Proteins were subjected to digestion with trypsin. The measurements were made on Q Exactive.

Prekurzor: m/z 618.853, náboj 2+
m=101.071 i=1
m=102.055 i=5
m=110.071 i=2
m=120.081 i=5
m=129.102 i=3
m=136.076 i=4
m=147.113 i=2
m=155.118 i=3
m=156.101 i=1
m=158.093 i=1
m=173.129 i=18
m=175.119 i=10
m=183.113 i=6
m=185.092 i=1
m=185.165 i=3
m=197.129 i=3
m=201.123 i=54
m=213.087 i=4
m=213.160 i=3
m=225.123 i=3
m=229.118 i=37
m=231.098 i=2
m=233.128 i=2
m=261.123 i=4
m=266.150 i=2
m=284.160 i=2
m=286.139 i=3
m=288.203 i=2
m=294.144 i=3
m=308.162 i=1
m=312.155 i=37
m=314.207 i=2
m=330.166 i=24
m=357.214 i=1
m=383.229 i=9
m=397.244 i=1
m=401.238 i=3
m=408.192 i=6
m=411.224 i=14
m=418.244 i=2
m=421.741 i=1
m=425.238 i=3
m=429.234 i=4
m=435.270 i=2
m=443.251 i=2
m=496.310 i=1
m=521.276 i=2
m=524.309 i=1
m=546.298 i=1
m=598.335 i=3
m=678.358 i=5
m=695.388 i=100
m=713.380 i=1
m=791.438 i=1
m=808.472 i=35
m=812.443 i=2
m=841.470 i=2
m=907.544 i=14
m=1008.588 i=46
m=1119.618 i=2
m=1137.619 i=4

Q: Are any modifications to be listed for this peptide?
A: No, none to report.

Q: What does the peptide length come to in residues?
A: 10 residues in total.

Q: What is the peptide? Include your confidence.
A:
* VETVIPYFLR (prob. 99%)

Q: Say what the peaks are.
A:
- imm. E, 102.06
- imm. F, 120.08
- imm. Y, 136.08
- y1-17, 158.09
- y1, 175.12
- internal VI-28, 185.17
- a2, 201.12
- internal ET-18, 213.09
- internal VI, 213.16
- b2, 229.12
- internal ET, 231.10
- internal PY-28, 233.13
- internal PY, 261.12
- y2, 288.20
- b3-18, 312.16
- internal TVI, 314.21
- b3, 330.17
- a4, 401.24
- internal PYF, 408.19
- b4-18, 411.22
- y3-17, 418.24
- b4, 429.23
- y3, 435.27
- internal ETVI, 443.25
- internal IPYF, 521.28
- b5-18, 524.31
- y4, 598.34
- y5-17, 678.36
- y5, 695.39
- y6-17, 791.44
- y6, 808.47
- y7, 907.54
- y8, 1008.59
- y9-18, 1119.62